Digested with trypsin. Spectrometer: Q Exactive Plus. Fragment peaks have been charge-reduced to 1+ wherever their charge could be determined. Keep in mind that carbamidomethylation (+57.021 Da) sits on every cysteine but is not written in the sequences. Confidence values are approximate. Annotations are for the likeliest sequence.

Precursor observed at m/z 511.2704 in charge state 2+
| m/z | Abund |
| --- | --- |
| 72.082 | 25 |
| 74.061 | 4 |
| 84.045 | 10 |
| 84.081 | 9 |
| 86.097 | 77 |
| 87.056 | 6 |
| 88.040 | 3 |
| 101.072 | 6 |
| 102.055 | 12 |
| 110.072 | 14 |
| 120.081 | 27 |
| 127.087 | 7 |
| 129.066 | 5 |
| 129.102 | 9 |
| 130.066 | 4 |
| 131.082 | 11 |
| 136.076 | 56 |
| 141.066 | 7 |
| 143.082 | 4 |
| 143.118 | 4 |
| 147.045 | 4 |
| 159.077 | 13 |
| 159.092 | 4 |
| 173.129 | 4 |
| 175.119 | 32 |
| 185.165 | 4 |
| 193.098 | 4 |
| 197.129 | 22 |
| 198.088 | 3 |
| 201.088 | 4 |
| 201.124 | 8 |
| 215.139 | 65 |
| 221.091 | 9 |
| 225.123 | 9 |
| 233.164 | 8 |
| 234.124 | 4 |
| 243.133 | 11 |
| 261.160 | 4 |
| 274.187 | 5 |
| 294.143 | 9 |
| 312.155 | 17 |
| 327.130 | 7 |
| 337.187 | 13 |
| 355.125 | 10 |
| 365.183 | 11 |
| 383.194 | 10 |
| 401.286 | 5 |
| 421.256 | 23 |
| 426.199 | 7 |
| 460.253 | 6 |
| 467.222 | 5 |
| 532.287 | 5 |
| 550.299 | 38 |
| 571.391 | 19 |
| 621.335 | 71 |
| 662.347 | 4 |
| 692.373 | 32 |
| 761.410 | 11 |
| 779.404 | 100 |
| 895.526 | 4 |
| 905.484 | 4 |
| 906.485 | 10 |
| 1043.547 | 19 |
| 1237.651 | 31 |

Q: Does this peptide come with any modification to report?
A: No, there is none to report.

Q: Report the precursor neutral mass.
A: It comes to 1020.526 Da, via (m/z − 1.00728) × 2.

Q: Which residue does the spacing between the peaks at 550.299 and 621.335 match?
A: The gap equals 71.036 and corresponds to alanine (A), which has a residue mass of 71.037.

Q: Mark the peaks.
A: {"175.12": "y1", "274.19": "y2", "421.26": "y3", "550.30": "y4", "621.34": "y5", "692.37": "y6", "779.40": "y7", "243.13": "b2", "532.29": "y4-H2O", "225.12": "b2-H2O", "312.16": "b3-H2O", "383.19": "b4-H2O", "102.06": "a1", "215.14": "a2", "131.08": "int SA-CO", "141.07": "int SA-H2O", "143.08": "int AA", "159.08": "int SA", "173.13": "int LS-CO", "201.09": "int AE", "201.12": "int LS", "72.08": "imm V", "84.05": "imm E-H2O", "86.10": "imm L/I", "120.08": "imm F"}

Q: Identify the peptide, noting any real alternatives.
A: ELSAAEFVR
Probability correct: 99%

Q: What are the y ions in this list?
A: y1, y2, y3, y4, y5, y6 and y7.

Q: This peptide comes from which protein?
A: Riboflavin biosynthesis protein (ribF, A0A0F7QXG9), residues 100 to 108; it is shared, with other genes numbering 1.